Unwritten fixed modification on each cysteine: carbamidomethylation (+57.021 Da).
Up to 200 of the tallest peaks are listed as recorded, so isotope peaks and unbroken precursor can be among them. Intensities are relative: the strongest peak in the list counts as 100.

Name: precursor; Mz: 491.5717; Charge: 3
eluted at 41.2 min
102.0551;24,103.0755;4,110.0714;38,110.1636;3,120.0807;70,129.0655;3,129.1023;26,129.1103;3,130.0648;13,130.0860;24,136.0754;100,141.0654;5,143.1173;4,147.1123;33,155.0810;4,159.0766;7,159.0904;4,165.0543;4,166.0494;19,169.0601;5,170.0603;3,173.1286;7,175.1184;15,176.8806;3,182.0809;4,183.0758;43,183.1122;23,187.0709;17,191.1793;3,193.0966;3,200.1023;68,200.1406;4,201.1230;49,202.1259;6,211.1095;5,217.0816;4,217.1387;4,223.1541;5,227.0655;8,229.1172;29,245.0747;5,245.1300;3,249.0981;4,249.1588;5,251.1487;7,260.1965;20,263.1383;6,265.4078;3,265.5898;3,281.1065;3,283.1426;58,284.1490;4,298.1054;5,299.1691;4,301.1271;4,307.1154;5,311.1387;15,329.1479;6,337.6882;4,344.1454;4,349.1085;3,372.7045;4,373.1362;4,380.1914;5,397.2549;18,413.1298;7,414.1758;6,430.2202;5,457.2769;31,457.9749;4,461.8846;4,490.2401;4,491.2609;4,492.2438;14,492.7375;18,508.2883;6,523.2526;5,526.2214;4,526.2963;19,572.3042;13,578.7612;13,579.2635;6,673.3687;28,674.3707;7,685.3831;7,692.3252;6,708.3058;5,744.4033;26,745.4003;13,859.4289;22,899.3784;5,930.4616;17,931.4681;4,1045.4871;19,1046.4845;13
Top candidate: AQVEDADAFEHIK - 0.99
Modified residues: none
Calculated mass: 1471.6943 Da
Matched intensity: 60%
Bond coverage: 11 of 12
From protein: Midasin (MDN1, Q9NU22)
Location: 5140-5152
Neutral mass: 1471.693 Da
Assignments:
102.0551	Imm-E
110.0714	Imm-H
120.0807	Imm-F
129.1023	y1-H2O
130.0860	y1-NH3
147.1123	y1
159.0766	int DA-CO
183.0758	b2-NH3
187.0709	int DA
200.1023	b2
201.1230	int VE-CO
202.1259	int VE-CO iso1
217.0816	int ED-CO
223.1541	int HI-CO
227.0655	int ED-H2O
229.1172	int VE
245.0747	int ED
251.1487	int HI
260.1965	y2
299.1691	b3
344.1454	int VED
372.7045	y6++
373.1362	int DADA
380.1914	int EHI
397.2549	y3
414.1758	int FEH
430.2202	y7++
508.2883	y4-H2O
523.2526	y9++
526.2963	y4
578.7612	y10-H2O++
579.2635	y10-H2O++ iso1
673.3687	y5
674.3707	y5 iso1
692.3252	y12-H2O++
744.4033	y6
745.4003	y6 iso1
859.4289	y7
930.4616	y8
931.4681	y8 iso1
1045.4871	y9
1046.4845	y9 iso1

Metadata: This sample is of Homo sapiens origin. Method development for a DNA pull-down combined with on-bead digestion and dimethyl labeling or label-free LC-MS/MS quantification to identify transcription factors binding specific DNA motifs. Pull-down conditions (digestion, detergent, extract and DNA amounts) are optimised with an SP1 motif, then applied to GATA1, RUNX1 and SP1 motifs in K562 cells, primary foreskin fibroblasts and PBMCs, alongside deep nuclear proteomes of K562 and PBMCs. Conditions of this sample: strain: K562; treatment: none (nuclear proteome); extract: nuclear extract, FASP digest; method: label-free, SAX fractionation; fraction: SAX pH 4. Note that fragmentation was by HCD.